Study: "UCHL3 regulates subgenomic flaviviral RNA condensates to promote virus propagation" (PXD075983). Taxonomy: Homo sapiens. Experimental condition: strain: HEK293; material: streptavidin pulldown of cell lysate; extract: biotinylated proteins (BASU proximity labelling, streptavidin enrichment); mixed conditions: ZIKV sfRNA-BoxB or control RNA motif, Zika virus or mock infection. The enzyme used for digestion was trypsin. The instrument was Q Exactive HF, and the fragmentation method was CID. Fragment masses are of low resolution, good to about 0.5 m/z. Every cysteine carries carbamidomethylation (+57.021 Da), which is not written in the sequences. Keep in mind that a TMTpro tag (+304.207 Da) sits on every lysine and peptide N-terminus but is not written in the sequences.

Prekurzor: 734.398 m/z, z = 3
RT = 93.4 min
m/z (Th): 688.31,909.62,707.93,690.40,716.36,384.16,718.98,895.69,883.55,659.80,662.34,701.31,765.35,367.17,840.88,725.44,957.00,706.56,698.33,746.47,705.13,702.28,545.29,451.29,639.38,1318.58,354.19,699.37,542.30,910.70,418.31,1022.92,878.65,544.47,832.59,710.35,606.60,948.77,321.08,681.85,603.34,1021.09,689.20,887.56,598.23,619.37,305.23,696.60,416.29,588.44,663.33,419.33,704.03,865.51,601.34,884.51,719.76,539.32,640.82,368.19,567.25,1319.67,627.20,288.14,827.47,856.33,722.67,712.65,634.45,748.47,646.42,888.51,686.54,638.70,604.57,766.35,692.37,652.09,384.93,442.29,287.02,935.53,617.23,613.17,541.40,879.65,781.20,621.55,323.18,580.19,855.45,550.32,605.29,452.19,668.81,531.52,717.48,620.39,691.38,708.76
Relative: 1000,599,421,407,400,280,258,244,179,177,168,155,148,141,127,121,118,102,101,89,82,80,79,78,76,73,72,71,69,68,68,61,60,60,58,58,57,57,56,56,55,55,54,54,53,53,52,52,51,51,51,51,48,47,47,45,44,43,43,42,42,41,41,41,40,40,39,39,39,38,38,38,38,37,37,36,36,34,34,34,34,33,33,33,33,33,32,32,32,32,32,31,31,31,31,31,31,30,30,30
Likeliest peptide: ILQSHPSQQLPFHPPGN
ID confidence: 99%
Molecular formula: C94[13C]7H154N26[15N]2O27
Cleavages seen: 8 of 16
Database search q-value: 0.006
From protein: Isoform 9 of Ataxin-2-like protein (ATXN2L, Q8WWM7-9)
Protein positions: 1046-1062
Organism: Homo sapiens
Measured neutral mass: 2200.172 Da
Stretches of unproven order: L2-S4, P6-Q9, P11-F12, P14-G16
What each peak is:
y4-17	367.17
y4-17 13C	368.19
y4	384.16
b1	418.31
y12^2	659.80
b9^2	662.34
b16^3	690.40
b10^2	718.98
b4	746.47
y7	765.35
y7 13C	766.35
b12^2	840.88
b5-18	865.51
b5	883.55
b5 13C	884.51
b13^2	909.62
y12	1318.58
y12 13C	1319.67